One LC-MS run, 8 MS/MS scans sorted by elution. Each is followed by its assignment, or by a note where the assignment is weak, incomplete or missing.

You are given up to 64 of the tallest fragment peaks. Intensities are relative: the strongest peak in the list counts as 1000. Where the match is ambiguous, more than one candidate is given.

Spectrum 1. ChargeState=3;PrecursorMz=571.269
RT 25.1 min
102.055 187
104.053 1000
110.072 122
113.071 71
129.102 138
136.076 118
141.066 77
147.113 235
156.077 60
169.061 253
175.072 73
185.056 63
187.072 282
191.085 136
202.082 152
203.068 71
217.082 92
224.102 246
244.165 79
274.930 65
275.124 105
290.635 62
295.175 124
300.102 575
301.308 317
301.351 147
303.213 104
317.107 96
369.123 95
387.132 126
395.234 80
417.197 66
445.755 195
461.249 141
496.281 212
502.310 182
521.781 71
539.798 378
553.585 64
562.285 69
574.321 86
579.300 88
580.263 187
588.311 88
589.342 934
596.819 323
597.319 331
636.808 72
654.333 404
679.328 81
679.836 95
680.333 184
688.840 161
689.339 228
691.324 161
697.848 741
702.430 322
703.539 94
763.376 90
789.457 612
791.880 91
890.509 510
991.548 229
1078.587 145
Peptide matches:
  EGMSN[Deamidated]NSTTSISQARK (70%)
  EGMSNN[Deamidated]STTSISQARK (30%)
The fragments leave the site open.
Organism: Mus musculus
Ion assignments, taking the likeliest candidate: y1 at 147.113; y2 at 303.213; y4 at 502.310; y5 at 589.342; y5^2 at 295.175; y6 at 702.430; y7 at 789.457; y7^2 at 395.234; y8 at 890.509; y8^2 at 445.755; y9 at 991.548; y9^2 at 496.281; y10 at 1078.587; y10^2 at 539.798; y11^2 at 596.819; y12^2 at 654.333; y13^2 at 697.848; y14^2 at 763.376; y15^2 at 791.880; b2 at 187.072; y1-18 at 129.102; y11-17^2 at 588.311; y13-18^2 at 688.840; y13-17^2 at 689.339; b2-18 at 169.061; b3-18 at 300.102; b4-18 at 387.132; a1 at 102.055; SN[Deamidated]-28 internal at 175.072; SN[Deamidated]-18 internal at 185.056; NS internal at 202.082; SN[Deamidated] internal at 203.068; SN[Deamidated]N internal at 317.107; immonium M at 104.053; y11^2+i at 597.319

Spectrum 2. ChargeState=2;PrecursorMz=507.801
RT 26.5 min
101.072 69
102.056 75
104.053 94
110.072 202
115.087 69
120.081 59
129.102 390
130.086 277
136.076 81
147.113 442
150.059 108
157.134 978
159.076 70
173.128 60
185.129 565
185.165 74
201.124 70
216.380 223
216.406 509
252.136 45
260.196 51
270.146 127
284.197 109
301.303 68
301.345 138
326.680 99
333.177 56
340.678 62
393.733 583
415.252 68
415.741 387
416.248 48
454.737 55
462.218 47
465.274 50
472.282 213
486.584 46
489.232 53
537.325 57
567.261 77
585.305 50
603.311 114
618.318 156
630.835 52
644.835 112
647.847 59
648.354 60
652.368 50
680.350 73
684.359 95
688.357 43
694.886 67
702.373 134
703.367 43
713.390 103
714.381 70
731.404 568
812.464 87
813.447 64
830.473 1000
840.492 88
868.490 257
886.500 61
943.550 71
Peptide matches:
  ALVIREGEK (99%)
Chemical formula: C44H79N13O14
Bond coverage: 7 of 8
Specificity: one end was not made by the enzyme
Stretches of unproven order: G7-E8
Ion assignments: y1 at 147.113; y3 at 333.177; y4 at 462.218; y5 at 618.318; y6 at 731.404; y7 at 830.473; y7^2 at 415.741; y8 at 943.550; y8^2 at 472.282; b2 at 185.129; b3 at 284.197; b8 at 868.490; y1-18 at 129.102; y1-17 at 130.086; y6-18 at 713.390; y6-17 at 714.381; y7-18 at 812.464; y7-17 at 813.447; a2 at 157.134; a8 at 840.492; immonium E at 102.056

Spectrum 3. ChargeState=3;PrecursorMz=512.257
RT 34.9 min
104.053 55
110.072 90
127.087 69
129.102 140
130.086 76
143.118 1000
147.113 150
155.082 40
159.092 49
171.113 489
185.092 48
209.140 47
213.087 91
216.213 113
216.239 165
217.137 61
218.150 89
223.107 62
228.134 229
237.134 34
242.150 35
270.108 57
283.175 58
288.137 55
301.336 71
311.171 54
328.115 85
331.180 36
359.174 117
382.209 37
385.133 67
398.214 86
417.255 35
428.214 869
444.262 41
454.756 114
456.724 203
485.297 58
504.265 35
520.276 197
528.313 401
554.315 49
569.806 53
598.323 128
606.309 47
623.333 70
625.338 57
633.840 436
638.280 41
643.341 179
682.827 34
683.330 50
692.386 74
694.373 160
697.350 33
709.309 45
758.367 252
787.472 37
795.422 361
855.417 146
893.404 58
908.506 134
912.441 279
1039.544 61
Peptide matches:
  AVAGVMITAS[Phospho]HNRK (95%)
Chemical formula: C61H108N21O21PS
Bond coverage: 6 of 13
Organism: Mus musculus
Stretches of unproven order: A1-V2, G4-I7, T8-S10, N12-R13
Ion assignments: y1 at 147.113; y3 at 417.255; y4 at 554.315; y7 at 893.404; y12^2 at 682.827; b2 at 171.113; b3 at 242.150; y1-18 at 129.102; y1-17 at 130.086; y5-98 at 623.333; y6-98 at 694.373; y7-98 at 795.422; y7-98^2 at 398.214; y8-98 at 908.506; y8-98^2 at 454.756; y9-98 at 1039.544; y9-98^2 at 520.276; y10-98^2 at 569.806; y11-98^2 at 598.323; y12-98^2 at 633.840; a2 at 143.118; VAG internal at 228.134; GVM internal at 288.137; AGVM internal at 359.174; immonium M at 104.053; immonium H at 110.072; y12^2+i at 683.330

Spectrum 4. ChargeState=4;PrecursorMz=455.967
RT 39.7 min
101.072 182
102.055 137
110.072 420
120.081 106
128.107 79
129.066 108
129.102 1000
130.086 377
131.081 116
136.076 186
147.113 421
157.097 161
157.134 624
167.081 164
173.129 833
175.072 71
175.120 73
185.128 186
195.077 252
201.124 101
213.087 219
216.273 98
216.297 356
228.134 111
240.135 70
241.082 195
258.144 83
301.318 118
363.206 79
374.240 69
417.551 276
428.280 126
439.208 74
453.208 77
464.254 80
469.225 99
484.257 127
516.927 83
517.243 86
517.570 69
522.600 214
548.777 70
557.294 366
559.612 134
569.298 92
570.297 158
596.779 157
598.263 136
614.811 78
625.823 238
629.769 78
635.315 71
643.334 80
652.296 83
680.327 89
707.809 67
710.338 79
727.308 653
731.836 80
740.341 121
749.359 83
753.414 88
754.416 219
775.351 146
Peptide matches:
  TVASCMHRQETVDCLK (90%)
Chemical formula: C73H125N23O25S3
Bond coverage: 7 of 15
Organism: Mus musculus
Specificity: one end was not made by the enzyme
Stretches of unproven order: T1-V2, H7-D13, C14-L15
Ion assignments: y1 at 147.113; y3 at 363.206; y10^2 at 614.811; y11^2 at 680.327; y12^2 at 731.836; y13^2 at 775.351; b2 at 201.124; y1-18 at 129.102; y1-17 at 130.086; a2 at 173.129; VAS-18 internal at 240.135; VAS internal at 258.144; immonium Q at 101.072; immonium E at 102.055; immonium H at 110.072

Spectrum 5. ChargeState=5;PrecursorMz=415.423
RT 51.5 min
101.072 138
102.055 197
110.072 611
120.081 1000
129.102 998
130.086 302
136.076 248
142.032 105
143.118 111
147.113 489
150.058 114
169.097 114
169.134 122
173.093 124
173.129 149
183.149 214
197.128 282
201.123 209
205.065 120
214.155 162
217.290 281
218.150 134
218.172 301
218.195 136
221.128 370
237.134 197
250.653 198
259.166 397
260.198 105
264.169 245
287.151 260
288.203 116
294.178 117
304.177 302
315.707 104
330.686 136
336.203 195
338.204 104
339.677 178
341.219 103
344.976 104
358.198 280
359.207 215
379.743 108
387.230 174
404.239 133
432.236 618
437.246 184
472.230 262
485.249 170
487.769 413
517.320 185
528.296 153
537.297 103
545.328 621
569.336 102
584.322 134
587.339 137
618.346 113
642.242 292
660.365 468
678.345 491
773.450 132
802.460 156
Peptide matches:
  FRQLLSSHNTDLDELRK with an M+1 precursor (90%)
Chemical formula: C89H146N28O29
Bond coverage: 6 of 16
Organism: Mus musculus
Stretches of unproven order: F1-R2, S6-D11, D13-R16
Ion assignments: y1 at 147.113; y5 at 660.365; y5^2 at 330.686; y6 at 773.450; y6^2 at 387.230; y12^3 at 472.230; b2 at 304.177; b3 at 432.236; y1-18 at 129.102; y1-17 at 130.086; y4-18^2 at 264.169; b2-17 at 287.151; b4-17 at 528.296; a3 at 404.239; immonium Q at 101.072; immonium E at 102.055; immonium H at 110.072; immonium F at 120.081

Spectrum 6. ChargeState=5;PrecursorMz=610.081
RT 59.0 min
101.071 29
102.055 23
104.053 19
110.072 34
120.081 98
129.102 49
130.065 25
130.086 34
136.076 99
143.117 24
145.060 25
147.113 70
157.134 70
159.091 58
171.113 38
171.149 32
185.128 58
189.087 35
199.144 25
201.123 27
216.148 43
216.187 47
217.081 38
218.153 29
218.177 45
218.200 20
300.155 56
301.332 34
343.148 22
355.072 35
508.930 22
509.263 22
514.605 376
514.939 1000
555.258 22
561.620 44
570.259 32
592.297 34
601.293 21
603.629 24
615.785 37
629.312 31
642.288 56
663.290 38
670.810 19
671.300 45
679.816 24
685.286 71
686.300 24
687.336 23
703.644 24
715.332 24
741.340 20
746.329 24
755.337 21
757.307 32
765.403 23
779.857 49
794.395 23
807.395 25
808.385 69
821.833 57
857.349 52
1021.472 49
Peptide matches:
  GSYLTHEASGLDEQGEAREAFLN[Deamidated]GGDGHK (60%)
Ion assignments: y1 at 147.113; y6 at 570.259; y7 at 685.286; y7^2 at 343.148; y15^2 at 779.857; b2 at 145.060; y1-18 at 129.102; y1-17 at 130.086; immonium Q at 101.071; immonium E at 102.055; immonium H at 110.072; immonium F at 120.081; immonium Y at 136.076

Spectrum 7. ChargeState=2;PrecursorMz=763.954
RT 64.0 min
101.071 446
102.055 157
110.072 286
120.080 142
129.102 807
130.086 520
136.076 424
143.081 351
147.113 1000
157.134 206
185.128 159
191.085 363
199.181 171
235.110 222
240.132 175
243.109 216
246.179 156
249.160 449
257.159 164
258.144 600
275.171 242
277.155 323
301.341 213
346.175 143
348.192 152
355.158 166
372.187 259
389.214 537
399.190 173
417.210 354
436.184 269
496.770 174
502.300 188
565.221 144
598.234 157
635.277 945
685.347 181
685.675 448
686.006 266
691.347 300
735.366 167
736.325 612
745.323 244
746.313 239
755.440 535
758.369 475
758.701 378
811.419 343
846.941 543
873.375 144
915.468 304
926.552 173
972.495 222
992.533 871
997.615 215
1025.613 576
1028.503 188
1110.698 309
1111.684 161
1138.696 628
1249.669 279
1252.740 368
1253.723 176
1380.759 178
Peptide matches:
  ILNARGLTSVINQK (90%)
Chemical formula: C66H119N21O20
Bond coverage: 5 of 13
Organism: Mus musculus
Specificity: one end was not made by the enzyme
Stretches of unproven order: I1-S9
Ion assignments: y1 at 147.113; y2 at 275.171; y3 at 389.214; y4 at 502.300; b9 at 926.552; b10 at 1025.613; b11 at 1138.696; b12 at 1252.740; y1-18 at 129.102; y1-17 at 130.086; y2-18 at 257.159; y2-17 at 258.144; y3-17 at 372.187; a2 at 199.181; a10 at 997.615; a11 at 1110.698; precursor-17^2 at 755.440; immonium Q at 101.071

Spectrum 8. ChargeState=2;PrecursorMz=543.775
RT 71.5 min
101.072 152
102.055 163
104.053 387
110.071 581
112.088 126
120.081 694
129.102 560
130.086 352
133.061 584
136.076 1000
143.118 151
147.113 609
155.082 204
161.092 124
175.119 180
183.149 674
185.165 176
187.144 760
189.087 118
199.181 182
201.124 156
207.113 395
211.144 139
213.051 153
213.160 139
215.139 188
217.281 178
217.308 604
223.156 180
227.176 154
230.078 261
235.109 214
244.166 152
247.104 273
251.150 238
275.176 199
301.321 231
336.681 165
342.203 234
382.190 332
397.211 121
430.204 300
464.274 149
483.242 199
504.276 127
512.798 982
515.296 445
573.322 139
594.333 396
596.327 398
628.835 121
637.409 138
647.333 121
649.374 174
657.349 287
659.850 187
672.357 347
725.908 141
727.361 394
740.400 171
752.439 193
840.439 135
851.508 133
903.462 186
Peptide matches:
  TIMHLMINN (99%)
Chemical formula: C46H79N13O13S2
Bond coverage: 6 of 8
Specificity: one end was not made by the enzyme
Stretches of unproven order: T1-I2, M3-H4
Ion assignments: y1 at 133.061; y2 at 247.104; b2 at 215.139; b4 at 483.242; b5 at 596.327; b6 at 727.361; b7 at 840.439; y2-17 at 230.078; a2 at 187.144; IMH internal at 382.190; immonium M at 104.053; immonium H at 110.071

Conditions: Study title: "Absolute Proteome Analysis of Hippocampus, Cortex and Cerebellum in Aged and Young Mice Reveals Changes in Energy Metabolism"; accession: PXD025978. The sample is from Mus musculus. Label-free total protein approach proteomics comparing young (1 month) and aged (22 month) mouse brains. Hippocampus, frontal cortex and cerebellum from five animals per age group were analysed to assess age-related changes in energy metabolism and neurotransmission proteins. Brain regions lysed in SDS; MED FASP digestion with LysC then trypsin without cysteine alkylation; LC-MS/MS on Q Exactive HF; MaxQuant analysis with total protein approach quantification. Recorded for this sample: strain: C57BL/10J; extract: SDS lysate, MED FASP LysC and trypsin digest. Protein cleavage by trypsin. Acquisition: HCD on Q Exactive HF.